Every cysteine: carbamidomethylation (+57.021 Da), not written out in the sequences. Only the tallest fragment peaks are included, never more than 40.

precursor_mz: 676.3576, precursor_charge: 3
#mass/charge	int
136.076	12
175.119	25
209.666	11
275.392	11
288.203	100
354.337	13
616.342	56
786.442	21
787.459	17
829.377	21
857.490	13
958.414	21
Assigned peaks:
175.12 y(1) +R
288.20 y(2) +I
616.34 y(6)
786.44 y(8) +GI
857.49 y(9) +A
829.38 b(7)
958.41 b(8) +E
136.08 imm(Y)
Peptide matches:
  YNVHSLDEVLAGIGVGDIR | 0.90
Mods: none
Molecular formula: C89H143N25O29
Calculated mass: 2026.0484 Da
Matched intensity: 84%
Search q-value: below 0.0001
Source protein: GTP pyrophosphokinase (relA, B4EUF3)
Residues: 537-555
Protein's organism: Proteus mirabilis
Observed mass: 2026.051 Da
Residues the ladder does not order: Y1-D7, V9-L10, G12-I13, G14-D17

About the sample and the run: Organisms in this study: Candida albicans and Proteus mirabilis HI4320. Conditions of this sample: strain: HI4320; medium: KBM cell culture medium; treatment: none (unconditioned medium); time: 5 h. Peptides were produced with trypsin as the protease. The instrument in this experiment was Q Exactive HF.